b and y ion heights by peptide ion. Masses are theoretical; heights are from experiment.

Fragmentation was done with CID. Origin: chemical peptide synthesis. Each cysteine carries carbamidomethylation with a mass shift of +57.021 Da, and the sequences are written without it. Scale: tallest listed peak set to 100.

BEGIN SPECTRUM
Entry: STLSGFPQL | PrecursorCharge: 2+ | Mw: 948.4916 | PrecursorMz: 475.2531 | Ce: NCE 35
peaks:
189.09, 4 "b2"
260.16, 3 "y2"
302.17, 1 "b3"
357.21, 100 "y3"
389.20, 2 "b4"
446.22, 33 "b5"
504.28, 16 "y4"
561.30, 2 "y5"
593.29, 85 "b6"
648.34, 11 "y6"
690.35, 4 "b7"
761.42, 9 "y7"
818.40, 91 "b8"
862.47, 1 "y8"
END SPECTRUM

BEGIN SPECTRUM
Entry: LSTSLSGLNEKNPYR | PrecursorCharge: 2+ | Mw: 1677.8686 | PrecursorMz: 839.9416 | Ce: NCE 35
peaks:
302.17, 1 "b3"
338.18, 3 "y2"
389.20, 3 "b4"
435.24, 49 "y3"
460.73, 2 "y7 2+"
502.29, 2 "b5"
517.27, 1 "y8 2+"
545.79, 5 "y9 2+"
549.28, 54 "y4"
589.30, 12 "y10 2+"
589.32, 12 "b6"
645.84, 14 "y11 2+"
646.34, 14 "b7"
677.37, 39 "y5"
689.36, 25 "y12 2+"
739.88, 48 "y13 2+"
759.42, 4 "b8"
783.40, 30 "y14 2+"
806.42, 19 "y6"
873.47, 3 "b9"
920.46, 54 "y7"
1002.51, 11 "b10"
1033.54, 19 "y8"
1090.56, 71 "y9"
1130.61, 12 "b11"
1177.60, 100 "y10"
1244.65, 25 "b12"
1290.68, 14 "y11"
1341.70, 1 "b13"
1377.71, 7 "y12"
1478.76, 2 "y13"
1504.76, 6 "b14"
1565.79, 1 "y14"
END SPECTRUM

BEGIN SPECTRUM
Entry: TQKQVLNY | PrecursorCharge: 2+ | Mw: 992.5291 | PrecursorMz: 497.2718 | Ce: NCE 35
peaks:
182.08, 22 "y1"
230.11, 41 "b2"
293.17, 1 "b5 2+"
296.12, 68 "y2"
349.71, 2 "b6 2+"
358.21, 4 "b3"
382.72, 1 "y6 2+"
406.73, 94 "b7 2+"
409.21, 30 "y3"
446.75, 2 "y7 2+"
486.27, 9 "b4"
508.28, 5 "y4"
585.34, 37 "b5"
636.34, 10 "y5"
698.42, 100 "b6"
764.43, 93 "y6"
812.46, 25 "b7"
892.49, 1 "y7"
END SPECTRUM

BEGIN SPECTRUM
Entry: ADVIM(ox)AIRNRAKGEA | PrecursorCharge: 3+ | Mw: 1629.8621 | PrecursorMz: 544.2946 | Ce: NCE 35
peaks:
187.07, 10 "b2"
219.10, 2 "y2"
238.13, 1 "y5 2+"
276.12, 1 "y3"
286.14, 13 "b3"
316.18, 1 "y6 2+"
373.20, 1 "y7 2+"
399.22, 4 "b4"
404.21, 2 "y4"
443.74, 13 "b8 2+"
451.25, 7 "y8 2+"
475.25, 3 "y5"
507.79, 10 "y9 2+"
546.26, 1 "b5"
578.82, 4 "b10 2+"
614.33, 3 "b11 2+"
616.83, 36 "y11 2+"
617.30, 25 "b6"
631.35, 3 "y6"
673.37, 64 "y12 2+"
678.38, 46 "b12 2+"
706.89, 9 "b13 2+"
722.91, 100 "y13 2+"
730.38, 2 "b7"
745.40, 4 "y7"
771.41, 22 "b14 2+"
780.42, 58 "y14 2+"
886.48, 6 "b8"
901.50, 1 "y8"
1000.52, 1 "b9"
1014.58, 1 "y9"
1085.62, 1 "y10"
1232.65, 1 "y11"
END SPECTRUM

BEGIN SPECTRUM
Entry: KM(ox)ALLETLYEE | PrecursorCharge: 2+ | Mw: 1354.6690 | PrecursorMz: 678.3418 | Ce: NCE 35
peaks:
276.14, 2 "b2"
277.10, 22 "y2"
347.17, 2 "b3"
402.22, 1 "b7 2+"
440.17, 31 "y3"
458.76, 5 "b8 2+"
460.26, 20 "b4"
540.29, 19 "b9 2+"
553.25, 11 "y4"
573.34, 53 "b5"
604.82, 100 "b10 2+"
654.30, 28 "y5"
702.39, 34 "b6"
783.34, 28 "y6"
803.43, 20 "b7"
896.42, 14 "y7"
916.52, 71 "b8"
1009.51, 3 "y8"
1079.58, 73 "b9"
1080.55, 35 "y9"
1208.62, 18 "b10"
END SPECTRUM

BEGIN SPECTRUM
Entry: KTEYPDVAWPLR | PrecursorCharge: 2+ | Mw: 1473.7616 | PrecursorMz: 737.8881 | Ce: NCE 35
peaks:
230.15, 1 "b2"
288.20, 1 "y2"
359.19, 2 "b3"
371.22, 1 "y6 2+"
385.26, 13 "y3"
417.21, 1 "b7 2+"
477.26, 4 "y8 2+"
522.26, 14 "b4"
545.76, 1 "b9 2+"
558.80, 4 "y9 2+"
571.34, 13 "y4"
594.29, 1 "b10 2+"
619.31, 1 "b5"
623.32, 1 "y10 2+"
642.37, 13 "y5"
673.84, 2 "y11 2+"
741.44, 5 "y6"
833.40, 4 "b7"
856.47, 4 "y7"
904.44, 5 "b8"
953.52, 100 "y8"
1090.52, 11 "b9"
1116.58, 26 "y9"
1187.57, 1 "b10"
1245.63, 21 "y10"
1300.66, 3 "b11"
1346.67, 27 "y11"
END SPECTRUM

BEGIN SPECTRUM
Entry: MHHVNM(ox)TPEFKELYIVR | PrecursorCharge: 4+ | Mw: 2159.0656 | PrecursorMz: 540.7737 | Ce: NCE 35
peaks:
169.08, 1 "b4 3+"
175.12, 2 "y1"
194.14, 1 "y3 2+"
207.10, 1 "b5 3+"
253.12, 1 "b4 2+"
256.11, 1 "b6 3+"
269.11, 8 "b2"
274.19, 6 "y2"
275.67, 5 "y4 2+"
310.14, 7 "b5 2+"
322.14, 1 "b8 3+"
332.21, 3 "y5 2+"
356.55, 1 "y8 3+"
365.16, 1 "b9 3+"
383.66, 10 "b6 2+"
387.27, 11 "y3"
406.17, 3 "b3"
414.18, 2 "b10 3+"
431.91, 16 "y10 3+"
434.18, 27 "b7 2+"
465.59, 4 "y11 3+"
499.89, 5 "b12 3+"
505.23, 7 "b4"
514.61, 7 "y12 3+"
534.32, 45 "y8 2+"
537.59, 1 "b13 3+"
547.23, 3 "b9 2+"
550.33, 15 "y4"
552.62, 2 "y13 3+"
585.64, 2 "y14 3+"
591.94, 1 "b14 3+"
598.84, 1 "y9 2+"
619.28, 6 "b5"
620.77, 11 "b10 2+"
629.64, 4 "b15 3+"
631.33, 40 "y15 3+"
647.36, 100 "y10 2+"
662.66, 3 "b16 3+"
663.42, 10 "y5"
677.02, 23 "y16 3+"
697.89, 21 "y11 2+"
749.33, 6 "b12 2+"
766.31, 3 "b6"
771.41, 4 "y12 2+"
792.46, 8 "y6"
805.88, 3 "b13 2+"
867.36, 4 "b7"
877.96, 2 "y14 2+"
887.41, 4 "b14 2+"
920.56, 1 "y7"
943.95, 1 "b15 2+"
946.49, 1 "y15 2+"
964.41, 1 "b8"
993.48, 1 "b16 2+"
1067.62, 1 "y8"
1093.46, 1 "b9"
1240.52, 1 "b10"
1368.62, 1 "b11"
END SPECTRUM

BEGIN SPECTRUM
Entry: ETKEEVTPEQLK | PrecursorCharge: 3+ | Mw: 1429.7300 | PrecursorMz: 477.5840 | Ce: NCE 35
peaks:
147.11, 1 "y1"
180.10, 1 "b3 2+"
194.63, 1 "y3 2+"
231.10, 1 "b2"
259.15, 1 "y4 2+"
260.20, 1 "y2"
307.68, 91 "y5 2+"
358.20, 35 "y6 2+"
358.68, 35 "b6 2+"
388.26, 1 "y3"
407.74, 1 "y7 2+"
409.20, 11 "b7 2+"
472.26, 1 "y8 2+"
488.24, 1 "b4"
517.30, 2 "y4"
522.25, 1 "b9 2+"
586.28, 1 "b10 2+"
614.35, 100 "y5"
617.28, 1 "b5"
642.82, 1 "b11 2+"
651.35, 1 "y11 2+"
715.40, 13 "y6"
716.35, 8 "b6"
814.47, 1 "y7"
817.39, 4 "b7"
914.45, 1 "b8"
943.51, 1 "y8"
1072.55, 1 "y9"
END SPECTRUM

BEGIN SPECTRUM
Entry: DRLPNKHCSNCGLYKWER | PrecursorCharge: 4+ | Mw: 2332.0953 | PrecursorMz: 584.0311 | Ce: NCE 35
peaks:
175.12, 8 "y1"
206.78, 1 "y4 3+"
242.14, 3 "b6 3+"
261.14, 1 "y5 3+"
272.14, 9 "b2"
304.16, 6 "y2"
309.67, 5 "y4 2+"
341.17, 2 "b8 3+"
370.18, 5 "b9 3+"
371.18, 3 "y8 3+"
385.22, 8 "b3"
391.20, 12 "y5 2+"
408.20, 8 "b10 3+"
409.20, 6 "y9 3+"
431.24, 5 "b7 2+"
438.21, 4 "y10 3+"
461.54, 8 "b11 3+"
476.26, 6 "y7 2+"
480.55, 6 "b12 3+"
482.27, 6 "b4"
490.24, 39 "y3"
491.55, 15 "y11 3+"
511.25, 18 "b8 2+"
518.24, 8 "b13 3+"
537.24, 100 "y12 3+"
554.77, 29 "b9 2+"
556.27, 43 "y8 2+"
572.60, 53 "b14 3+"
596.32, 16 "b5"
611.79, 13 "b10 2+"
613.29, 18 "y9 2+"
615.29, 9 "b15 3+"
618.34, 34 "y4"
650.30, 15 "y15 3+"
656.81, 20 "y10 2+"
677.32, 8 "b16 3+"
688.00, 15 "y16 3+"
691.81, 13 "b11 2+"
724.41, 49 "b6"
736.82, 75 "y11 2+"
776.86, 11 "b13 2+"
781.40, 27 "y5"
858.39, 18 "b14 2+"
861.47, 2 "b7"
869.40, 2 "y13 2+"
894.48, 4 "y6"
922.44, 7 "b15 2+"
926.42, 1 "y14 2+"
951.50, 3 "y7"
974.95, 1 "y15 2+"
1021.50, 1 "b8"
1031.49, 1 "y16 2+"
1111.54, 1 "y8"
1312.61, 1 "y10"
1382.61, 1 "b11"
END SPECTRUM

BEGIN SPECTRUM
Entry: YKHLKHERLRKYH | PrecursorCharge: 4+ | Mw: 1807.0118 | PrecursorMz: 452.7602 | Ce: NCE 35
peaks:
156.08, 1 "y1"
181.44, 1 "b4 3+"
215.12, 1 "b3 2+"
224.12, 1 "y3 2+"
224.14, 1 "b5 3+"
269.83, 1 "b6 3+"
271.66, 1 "b4 2+"
292.17, 7 "b2"
302.17, 1 "y4 2+"
319.14, 1 "y2"
334.53, 1 "y7 3+"
335.71, 1 "b5 2+"
358.71, 1 "y5 2+"
364.87, 1 "b8 3+"
380.21, 4 "y8 3+"
402.57, 1 "b9 3+"
404.23, 1 "b6 2+"
422.91, 2 "y9 3+"
429.22, 1 "b3"
436.76, 2 "y6 2+"
447.24, 1 "y3"
454.60, 1 "b10 3+"
460.61, 14 "y10 3+"
468.76, 1 "b7 2+"
497.30, 1 "b11 3+"
501.29, 6 "y7 2+"
506.29, 100 "y11 3+"
542.31, 1 "b4"
546.81, 1 "b8 2+"
548.99, 8 "y12 3+"
551.65, 5 "b12 3+"
569.82, 5 "y8 2+"
603.34, 1 "y4"
603.35, 1 "b9 2+"
633.86, 2 "y9 2+"
670.40, 1 "b5"
681.40, 2 "b10 2+"
690.40, 9 "y10 2+"
716.42, 1 "y5"
745.45, 1 "b11 2+"
758.93, 1 "y11 2+"
872.52, 1 "y6"
936.51, 1 "b7"
1001.56, 1 "y7"
END SPECTRUM

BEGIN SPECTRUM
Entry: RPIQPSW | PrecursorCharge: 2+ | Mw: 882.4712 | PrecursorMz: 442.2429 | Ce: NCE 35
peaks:
205.10, 30 "y1"
248.16, 1 "b4 2+"
254.16, 12 "b2"
292.13, 3 "y2"
296.68, 3 "b5 2+"
340.20, 9 "b6 2+"
367.25, 16 "b3"
389.18, 90 "y3"
495.30, 100 "b4"
517.24, 11 "y4"
592.36, 2 "b5"
630.32, 5 "y5"
679.39, 68 "b6"
END SPECTRUM

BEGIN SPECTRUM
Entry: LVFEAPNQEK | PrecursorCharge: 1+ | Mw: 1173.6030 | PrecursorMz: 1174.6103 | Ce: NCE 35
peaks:
360.23, 1 "b3"
404.21, 3 "y3"
489.27, 1 "b4"
518.26, 5 "y4"
560.31, 3 "b5"
615.31, 100 "y5"
657.36, 1 "b6"
686.35, 53 "y6"
771.40, 2 "b7"
815.39, 10 "y7"
899.46, 7 "b8"
962.46, 38 "y8"
1028.50, 10 "b9"
1061.53, 3 "y9"
END SPECTRUM